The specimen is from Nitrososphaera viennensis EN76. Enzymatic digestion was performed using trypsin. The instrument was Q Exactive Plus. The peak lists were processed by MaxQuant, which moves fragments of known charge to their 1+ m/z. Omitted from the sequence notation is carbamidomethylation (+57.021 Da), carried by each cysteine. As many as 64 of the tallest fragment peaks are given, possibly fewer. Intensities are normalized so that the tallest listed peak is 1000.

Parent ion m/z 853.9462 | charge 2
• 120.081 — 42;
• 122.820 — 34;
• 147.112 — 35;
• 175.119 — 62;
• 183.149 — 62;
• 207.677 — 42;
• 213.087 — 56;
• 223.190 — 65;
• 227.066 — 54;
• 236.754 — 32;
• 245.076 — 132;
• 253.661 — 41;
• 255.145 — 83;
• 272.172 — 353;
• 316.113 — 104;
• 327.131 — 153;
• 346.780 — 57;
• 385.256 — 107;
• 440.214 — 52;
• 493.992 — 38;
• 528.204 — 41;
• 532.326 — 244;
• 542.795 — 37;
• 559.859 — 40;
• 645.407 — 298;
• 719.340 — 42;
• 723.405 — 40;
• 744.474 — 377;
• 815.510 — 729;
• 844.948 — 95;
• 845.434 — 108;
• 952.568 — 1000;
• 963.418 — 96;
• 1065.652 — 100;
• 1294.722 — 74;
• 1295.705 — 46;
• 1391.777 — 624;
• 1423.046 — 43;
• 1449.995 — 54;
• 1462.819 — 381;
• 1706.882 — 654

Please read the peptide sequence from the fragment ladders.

The neutral mass is 1705.878 Da for the 2+ precursor at m/z 853.9462.

Stepping through the y ions from the C-terminus, beginning from water plus a proton (19.018):
y1 175.119: +156.101 = R
y2 272.172: +97.053 = P
y3 385.256: +113.084 = L/I
y4 532.326: +147.070 = F
y5 645.407: +113.081 = L/I
y6 744.474: +99.067 = V
y7 815.510: +71.036 = A
y8 952.568: +137.058 = H
y9 1065.652: +113.084 = L/I
y11 1294.722: +229.070 = a gap consistent with D + N
y12 1391.777: +97.055 = P
y13 1462.819: +71.042 = A
Remaining mass between the last y ion and MH+: 244.07 = a gap consistent with D + E

Starting from a proton (1.007), the b series reads from the N-terminus:
b2 245.076: +244.069 = a gap consistent with D + E, or M(+15.99) + P
b3 316.113: +71.037 = A
b? 963.418: +647.305 = an unread stretch

So far the sequence reads (244.069 Da)AP(229.070 Da)LHAVLFLPR, with masses in place of the unread parts. Any L could be I.

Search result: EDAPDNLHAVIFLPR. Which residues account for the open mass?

- ED: calculated 244.070, observed 244.069
- DN: calculated 229.070, observed 229.070
Its calculated mass is 1705.879 Da, and the precursor gives 1705.878.

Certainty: confident
Ions assigned: {"y1": 175.12, "y2": 272.17, "y3": 385.26, "y4": 532.33, "y5": 645.41, "y6": 744.47, "y7": 815.51, "y8": 952.57, "y9": 1065.65, "y11": 1294.72, "y12": 1391.78, "y13": 1462.82, "b2": 245.08, "b3": 316.11, "b9": 963.42, "y2-NH3": 255.15, "y13-NH3²⁺": 723.41, "b2-H2O": 227.07, "parent-H2O²⁺": 844.95, "parent-NH3²⁺": 845.43, "parent": 1706.88, "internal PD": 213.09, "internal PDN": 327.13, "internal PDNL": 440.21, "F immonium": 120.08}